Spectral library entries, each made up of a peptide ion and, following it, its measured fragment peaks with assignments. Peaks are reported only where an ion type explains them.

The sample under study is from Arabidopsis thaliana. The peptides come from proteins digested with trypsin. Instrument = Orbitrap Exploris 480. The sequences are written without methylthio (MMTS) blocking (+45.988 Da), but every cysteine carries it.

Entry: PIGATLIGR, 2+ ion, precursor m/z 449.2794
183.147 <62> a2
211.144 <7> b2
268.167 <6> b3
458.314 <4> y4
559.356 <8> y5
630.395 <6> y6
687.414 <100> y7
800.499 <31> y8
Confidence in the match: confident

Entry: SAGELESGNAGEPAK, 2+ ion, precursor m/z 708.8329
102.055 <6> Imm-E
131.081 <27> a2
147.112 <16> y1
159.076 <40> b2
187.071 <40> internal GE
201.126 <2> y2-NH3
216.098 <34> b3
218.152 <4> y2
225.124 <5> internal EL-H2O
243.134 <13> internal EL
258.108 <11> internal AGE
297.190 <4> y3-H2O
315.202 <86> y3
327.131 <11> b4-H2O
345.140 <35> b4
430.229 <6> a5
440.214 <4> b5-H2O
444.242 <3> y4
458.226 <8> b5
501.266 <17> y5
572.308 <15> y6
743.368 <38> y8
830.399 <100> y9
941.438 <18> y10-H2O
959.443 <95> y10
1072.527 <68> y11
1258.603 <15> y13
Confidence in the match: confident

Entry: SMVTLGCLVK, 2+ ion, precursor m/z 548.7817
104.055 <3> Imm-M
147.113 <8> y1
173.128 <6> internal VT-CO
183.113 <2> internal VT-H2O
187.145 <3> internal TL-CO
191.085 <100> a2
201.123 <10> internal VT
215.139 <3> internal TL
219.080 <67> b2
228.171 <1> y2-H2O
246.181 <13> y2
263.089 <2> internal CL
318.149 <6> b3
320.109 <18> internal LGC
359.265 <7> y3
371.229 <3> internal VTLG
401.185 <4> b4-H2O
421.158 <8> internal TLGC
433.195 <5> internal LGCL
508.263 <7> y4
565.283 <31> y5
678.368 <30> y6
779.415 <76> y7
878.485 <48> y8
Confidence in the match: confident